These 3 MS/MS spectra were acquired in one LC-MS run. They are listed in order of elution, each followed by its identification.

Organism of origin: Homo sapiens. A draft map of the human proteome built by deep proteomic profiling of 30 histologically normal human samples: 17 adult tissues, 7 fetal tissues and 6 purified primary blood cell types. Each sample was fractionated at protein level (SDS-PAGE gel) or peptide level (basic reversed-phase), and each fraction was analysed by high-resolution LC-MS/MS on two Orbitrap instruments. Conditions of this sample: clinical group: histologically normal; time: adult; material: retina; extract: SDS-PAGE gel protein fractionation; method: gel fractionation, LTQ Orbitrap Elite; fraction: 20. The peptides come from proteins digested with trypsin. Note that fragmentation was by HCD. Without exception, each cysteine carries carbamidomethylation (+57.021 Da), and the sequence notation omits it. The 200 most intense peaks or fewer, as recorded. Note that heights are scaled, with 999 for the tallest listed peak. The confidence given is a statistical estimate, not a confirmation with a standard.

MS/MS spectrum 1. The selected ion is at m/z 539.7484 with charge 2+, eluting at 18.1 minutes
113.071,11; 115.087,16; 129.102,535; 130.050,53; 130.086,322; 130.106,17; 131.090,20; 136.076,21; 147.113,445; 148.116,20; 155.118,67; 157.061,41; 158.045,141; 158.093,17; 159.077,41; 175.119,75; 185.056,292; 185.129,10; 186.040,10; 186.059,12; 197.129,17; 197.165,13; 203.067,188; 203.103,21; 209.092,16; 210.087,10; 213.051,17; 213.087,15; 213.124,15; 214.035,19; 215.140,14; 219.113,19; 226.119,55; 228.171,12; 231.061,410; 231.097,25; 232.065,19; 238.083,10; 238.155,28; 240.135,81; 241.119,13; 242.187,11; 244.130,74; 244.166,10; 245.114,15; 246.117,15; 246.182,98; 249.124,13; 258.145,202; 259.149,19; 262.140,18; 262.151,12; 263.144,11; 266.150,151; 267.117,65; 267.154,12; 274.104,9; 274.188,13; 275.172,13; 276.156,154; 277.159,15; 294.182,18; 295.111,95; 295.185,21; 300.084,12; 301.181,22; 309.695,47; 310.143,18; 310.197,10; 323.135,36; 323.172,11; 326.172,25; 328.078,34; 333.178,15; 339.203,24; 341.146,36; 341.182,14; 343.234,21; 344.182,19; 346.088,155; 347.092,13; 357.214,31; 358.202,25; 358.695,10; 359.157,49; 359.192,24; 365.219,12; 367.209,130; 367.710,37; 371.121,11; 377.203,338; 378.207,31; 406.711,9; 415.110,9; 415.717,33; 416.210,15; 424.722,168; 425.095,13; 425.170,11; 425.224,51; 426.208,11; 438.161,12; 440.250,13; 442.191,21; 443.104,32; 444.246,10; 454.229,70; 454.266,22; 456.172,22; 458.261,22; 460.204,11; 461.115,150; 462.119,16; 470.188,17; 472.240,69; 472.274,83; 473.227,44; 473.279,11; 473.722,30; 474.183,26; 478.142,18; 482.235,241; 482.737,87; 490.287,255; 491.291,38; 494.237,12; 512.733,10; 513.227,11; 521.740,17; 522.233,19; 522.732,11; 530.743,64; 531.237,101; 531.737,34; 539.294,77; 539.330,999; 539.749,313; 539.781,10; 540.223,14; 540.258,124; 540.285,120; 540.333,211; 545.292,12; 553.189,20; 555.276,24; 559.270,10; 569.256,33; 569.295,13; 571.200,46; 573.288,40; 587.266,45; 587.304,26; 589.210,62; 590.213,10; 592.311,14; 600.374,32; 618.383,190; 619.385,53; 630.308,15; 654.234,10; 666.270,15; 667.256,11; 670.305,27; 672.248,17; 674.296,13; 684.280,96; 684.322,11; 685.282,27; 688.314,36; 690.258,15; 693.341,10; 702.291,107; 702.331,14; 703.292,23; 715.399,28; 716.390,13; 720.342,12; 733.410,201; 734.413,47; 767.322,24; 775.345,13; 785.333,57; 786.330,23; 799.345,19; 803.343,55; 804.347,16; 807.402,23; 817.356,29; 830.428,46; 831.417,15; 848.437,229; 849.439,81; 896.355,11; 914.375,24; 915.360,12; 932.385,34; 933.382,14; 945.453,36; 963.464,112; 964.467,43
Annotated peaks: 147.113 is y1 +K; 276.156 is y2 +E; 377.203 is y3 +T; 490.287 is y4 +L; 618.383 is y5 +K; 309.695 is y5 2+; 733.410 is y6 +D; 367.209 is y6 2+; 848.437 is y7 +D; 424.722 is y7 2+; 963.464 is y8 +D; 482.235 is y8 2+; 231.061 is b2 +N(deam)D; 346.088 is b3 +D; 461.115 is b4 +D; 589.210 is b5 +K; 295.111 is b5 2+; 702.291 is b6 +L; 803.343 is b7 +T; 932.385 is b8 +E; 129.102 is y1-H2O; 130.086 is y1-NH3; 258.145 is y2-H2O; 359.192 is y3-H2O; 472.274 is y4-H2O; 600.374 is y5-H2O; 301.181 is y5-NH3 2+; 715.399 is y6-H2O; 716.390 is y6-NH3; 358.202 is y6-H2O 2+; 358.695 is y6-NH3 2+; 830.428 is y7-H2O; 831.417 is y7-NH3; 415.717 is y7-H2O 2+; 416.210 is y7-NH3 2+; 945.453 is y8-H2O; 473.227 is y8-H2O 2+; 473.722 is y8-NH3 2+; 213.051 is b2-H2O; 214.035 is b2-NH3; 328.078 is b3-H2O; 443.104 is b4-H2O; 571.200 is b5-H2O; 684.280 is b6-H2O; 785.333 is b7-H2O; 914.375 is b8-H2O; 915.360 is b8-NH3; 203.067 is a2; 674.296 is a6; 775.345 is a7; 530.743 is prec-H2O 2+; 531.237 is prec-NH3 2+; 539.749 is prec 2+; 197.129 is int LT-H2O; 203.103 is int TE-CO; 213.087 is int TE-H2O; 215.140 is int LT; 231.097 is int TE; 242.187 is int KL; 244.130 is int DK; 326.172 is int LTE-H2O; 343.234 is int KLT; 344.182 is int LTE; 357.214 is int DKL; 359.157 is int DDK; 458.261 is int DKLT; 472.240 is int DDKL; 474.183 is int DDDK; 130.106 is y1-H2O isotope; 131.090 is y1-NH3 isotope; 148.116 is y1 isotope; 232.065 is b2 isotope; 259.149 is y2-H2O isotope; 277.159 is y2 isotope; 310.197 is y5 2+ isotope; 347.092 is b3 isotope; 367.710 is y6 2+ isotope; 378.207 is y3 isotope; 425.224 is y7 2+ isotope; 462.119 is b4 isotope; 473.279 is y4-H2O isotope; 482.737 is y8 2+ isotope; 491.291 is y4 isotope; 531.737 is prec-NH3 2+ isotope; 590.213 is b5 isotope; 619.385 is y5 isotope; 685.282 is b6-H2O isotope; 703.292 is b6 isotope; 734.413 is y6 isotope; 786.330 is b7-H2O isotope; 804.347 is b7 isotope; 849.439 is y7 isotope; 933.382 is b8 isotope; 964.467 is y8 isotope
Plausible peptides:
* N(deam)DDDKLTEK, 99%

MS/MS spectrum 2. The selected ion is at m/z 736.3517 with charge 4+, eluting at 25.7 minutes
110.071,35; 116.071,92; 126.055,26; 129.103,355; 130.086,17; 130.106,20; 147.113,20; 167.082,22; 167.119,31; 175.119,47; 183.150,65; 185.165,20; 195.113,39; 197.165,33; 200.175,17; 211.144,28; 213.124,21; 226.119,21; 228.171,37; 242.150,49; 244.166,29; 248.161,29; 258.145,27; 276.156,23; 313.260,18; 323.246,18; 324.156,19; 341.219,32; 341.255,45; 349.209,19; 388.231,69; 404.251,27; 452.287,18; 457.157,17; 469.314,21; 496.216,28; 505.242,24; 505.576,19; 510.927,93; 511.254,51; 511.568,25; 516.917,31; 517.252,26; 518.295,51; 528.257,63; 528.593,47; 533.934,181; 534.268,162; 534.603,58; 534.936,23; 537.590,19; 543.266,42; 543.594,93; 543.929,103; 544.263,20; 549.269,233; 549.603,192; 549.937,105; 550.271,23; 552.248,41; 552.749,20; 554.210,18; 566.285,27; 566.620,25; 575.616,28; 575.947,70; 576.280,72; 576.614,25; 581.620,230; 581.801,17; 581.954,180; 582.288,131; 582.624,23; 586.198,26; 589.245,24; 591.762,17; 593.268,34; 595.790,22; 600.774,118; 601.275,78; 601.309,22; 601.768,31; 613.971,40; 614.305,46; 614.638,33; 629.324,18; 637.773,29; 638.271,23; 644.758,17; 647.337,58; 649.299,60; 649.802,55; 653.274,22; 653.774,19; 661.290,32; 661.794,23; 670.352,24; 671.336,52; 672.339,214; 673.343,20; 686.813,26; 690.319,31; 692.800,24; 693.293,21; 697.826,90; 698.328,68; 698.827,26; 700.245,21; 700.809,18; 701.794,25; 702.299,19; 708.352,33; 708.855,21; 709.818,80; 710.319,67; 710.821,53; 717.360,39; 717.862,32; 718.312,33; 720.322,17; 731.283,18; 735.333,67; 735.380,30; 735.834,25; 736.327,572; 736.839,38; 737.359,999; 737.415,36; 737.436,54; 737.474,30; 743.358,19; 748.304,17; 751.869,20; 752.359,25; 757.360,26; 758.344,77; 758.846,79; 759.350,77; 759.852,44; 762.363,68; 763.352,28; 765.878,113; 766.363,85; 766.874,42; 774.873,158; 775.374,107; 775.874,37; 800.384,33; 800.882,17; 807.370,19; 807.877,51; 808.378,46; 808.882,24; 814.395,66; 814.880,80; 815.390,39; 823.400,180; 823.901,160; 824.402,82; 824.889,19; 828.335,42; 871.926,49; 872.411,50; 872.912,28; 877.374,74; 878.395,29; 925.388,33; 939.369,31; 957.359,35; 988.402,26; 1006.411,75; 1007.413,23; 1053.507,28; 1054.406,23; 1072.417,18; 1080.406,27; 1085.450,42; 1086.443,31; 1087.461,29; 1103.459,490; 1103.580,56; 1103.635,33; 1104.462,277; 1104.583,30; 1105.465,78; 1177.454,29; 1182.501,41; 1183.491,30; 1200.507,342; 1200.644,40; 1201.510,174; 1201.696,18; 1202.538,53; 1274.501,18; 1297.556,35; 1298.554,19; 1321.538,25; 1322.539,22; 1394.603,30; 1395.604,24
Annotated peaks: 147.113 is y1 +K; 276.156 is y2 +E; 404.251 is y3 +K; 518.295 is y4 +N; 647.337 is y5 +E; 762.363 is y6 +D; 552.248 is y9 2+ +PED; 600.774 is y10 2+ +P; 649.299 is y11 2+ +P; 697.826 is y12 2+ +P; 228.171 is b2 +KV; 341.255 is b3 +I; 469.314 is b4 +Q; 717.360 is b11 2+; 774.873 is b12 2+ +D; 516.917 is b12 3+; 823.400 is b13 2+ +P; 549.269 is b13 3+; 871.926 is b14 2+ +P; 581.620 is b14 3+; 613.971 is b15 3+ +P; 129.103 is y1-H2O; 130.086 is y1-NH3; 258.145 is y2-H2O; 629.324 is y5-H2O; 211.144 is b2-NH3; 323.246 is b3-H2O; 452.287 is b4-NH3; 708.352 is b11-H2O 2+; 766.363 is b12-NH3 2+; 814.395 is b13-H2O 2+; 814.880 is b13-NH3 2+; 200.175 is a2; 313.260 is a3; 324.156 is int PPE; 341.219 is int VIQ; 457.157 is int PEDD; 496.216 is int HKDD; 554.210 is int PPEDD; 586.198 is int PEDDE; 700.245 is int PEDDEN; 110.071 is immonium H; 130.106 is y1-H2O isotope; 517.252 is b12 3+ isotope; 549.603 is b13 3+ isotope; 549.937 is b13 3+ 2nd isotope; 550.271 is b13 3+ 3rd isotope; 552.749 is y9 2+ isotope; 581.954 is b14 3+ isotope; 582.288 is b14 3+ 2nd isotope; 582.624 is b14 3+ 3rd isotope; 601.275 is y10 2+ isotope; 614.305 is b15 3+ isotope; 614.638 is b15 3+ 2nd isotope; 649.802 is y11 2+ isotope; 698.328 is y12 2+ isotope; 698.827 is y12 2+ 2nd isotope; 708.855 is b11-H2O 2+ isotope; 717.862 is b11 2+ isotope; 775.374 is b12 2+ isotope; 775.874 is b12 2+ 2nd isotope; 823.901 is b13 2+ isotope; 824.402 is b13 2+ 2nd isotope
Plausible peptides:
* KVIQWCTHHKDDPPPPEDDENKEK, 99%

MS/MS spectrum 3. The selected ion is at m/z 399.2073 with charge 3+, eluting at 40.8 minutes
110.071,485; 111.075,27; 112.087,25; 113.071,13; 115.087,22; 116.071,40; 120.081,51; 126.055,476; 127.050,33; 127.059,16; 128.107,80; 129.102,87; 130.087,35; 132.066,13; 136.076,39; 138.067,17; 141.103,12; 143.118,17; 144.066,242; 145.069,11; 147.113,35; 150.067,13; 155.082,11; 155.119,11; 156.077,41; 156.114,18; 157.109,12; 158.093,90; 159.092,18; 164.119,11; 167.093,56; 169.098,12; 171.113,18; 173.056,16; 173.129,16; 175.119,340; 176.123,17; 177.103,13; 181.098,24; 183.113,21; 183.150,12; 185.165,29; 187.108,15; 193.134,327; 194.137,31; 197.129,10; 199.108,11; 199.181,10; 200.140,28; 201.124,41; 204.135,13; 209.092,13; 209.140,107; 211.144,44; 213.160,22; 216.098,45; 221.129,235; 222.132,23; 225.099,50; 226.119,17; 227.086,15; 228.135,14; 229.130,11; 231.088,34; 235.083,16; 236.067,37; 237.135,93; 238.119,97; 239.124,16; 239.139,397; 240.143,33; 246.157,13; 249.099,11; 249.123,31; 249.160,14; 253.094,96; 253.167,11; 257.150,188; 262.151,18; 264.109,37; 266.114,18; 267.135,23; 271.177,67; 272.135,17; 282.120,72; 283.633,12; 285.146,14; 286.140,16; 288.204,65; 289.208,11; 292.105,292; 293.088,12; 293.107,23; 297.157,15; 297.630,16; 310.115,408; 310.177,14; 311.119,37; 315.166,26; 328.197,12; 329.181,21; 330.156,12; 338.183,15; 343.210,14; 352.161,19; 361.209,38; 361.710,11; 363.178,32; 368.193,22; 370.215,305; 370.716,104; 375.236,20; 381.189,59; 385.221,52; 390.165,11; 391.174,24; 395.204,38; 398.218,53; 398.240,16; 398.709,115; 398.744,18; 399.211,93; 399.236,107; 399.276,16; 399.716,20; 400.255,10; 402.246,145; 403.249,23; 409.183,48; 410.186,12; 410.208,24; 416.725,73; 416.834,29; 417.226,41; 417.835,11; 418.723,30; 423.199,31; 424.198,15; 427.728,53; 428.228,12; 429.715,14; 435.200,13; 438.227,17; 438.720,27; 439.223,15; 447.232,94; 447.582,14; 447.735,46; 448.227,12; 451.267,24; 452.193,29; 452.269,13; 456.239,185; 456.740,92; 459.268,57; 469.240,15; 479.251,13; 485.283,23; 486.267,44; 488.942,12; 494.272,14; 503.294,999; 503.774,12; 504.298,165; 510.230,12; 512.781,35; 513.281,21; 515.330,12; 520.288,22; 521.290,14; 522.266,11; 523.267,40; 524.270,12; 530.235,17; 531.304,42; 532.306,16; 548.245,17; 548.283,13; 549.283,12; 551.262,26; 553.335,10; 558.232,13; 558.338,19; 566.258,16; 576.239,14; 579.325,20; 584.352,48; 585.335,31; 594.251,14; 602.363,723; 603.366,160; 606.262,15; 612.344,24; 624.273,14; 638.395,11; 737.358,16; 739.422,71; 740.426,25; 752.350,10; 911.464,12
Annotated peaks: 175.119 is y1 +R; 288.204 is y2 +L; 402.246 is y3 +N; 503.294 is y4 +T; 602.363 is y5 +V; 739.422 is y6 +H; 370.215 is y6 2+; 427.728 is y7 2+ +D; 911.464 is y8 +G; 456.239 is y8 2+; 512.781 is y9 2+ +L; 285.146 is b2 +(ac)-EL; 594.251 is b5 +GDH; 297.630 is b5 2+; 157.109 is y1-H2O; 158.093 is y1-NH3; 271.177 is y2-NH3; 385.221 is y3-NH3; 485.283 is y4-H2O; 486.267 is y4-NH3; 584.352 is y5-H2O; 585.335 is y5-NH3; 361.209 is y6-H2O 2+; 418.723 is y7-H2O 2+; 447.232 is y8-H2O 2+; 503.774 is y9-H2O 2+; 267.135 is b2-H2O; 576.239 is b5-H2O; 144.066 is a1; 257.150 is a2; 566.258 is a5; 143.118 is int LG-CO; 171.113 is int LG; 173.056 is int GD; 173.129 is int VT-CO; 183.113 is int VT-H2O; 200.140 is int NL-CO; 201.124 is int VT; 209.140 is int HV-CO; 216.098 is int TN; 225.099 is int DH-CO; 228.135 is int NL; 237.135 is int HV; 253.094 is int DH; 286.140 is int LGD; 297.157 is int VTN-H2O; 310.115 is int GDH; 315.166 is int VTN; 329.181 is int TNL; 338.183 is int HVT; 352.161 is int DHV; 409.183 is int GDHV; 423.199 is int LGDH; 110.071 is immonium H; 112.087 is immonium R-NH3; 111.075 is immonium H isotope; 145.069 is a1 isotope; 176.123 is y1 isotope; 289.208 is y2 isotope; 311.119 is int GDH isotope; 361.710 is y6-H2O 2+ isotope; 370.716 is y6 2+ isotope; 403.249 is y3 isotope; 410.186 is int GDHV isotope; 428.228 is y7 2+ isotope; 447.735 is y8-H2O 2+ isotope; 456.740 is y8 2+ isotope; 504.298 is y4 isotope; 513.281 is y9 2+ isotope; 603.366 is y5 isotope; 740.426 is y6 isotope
Plausible peptides:
* (ac)-ELGDHVTNLR, 99%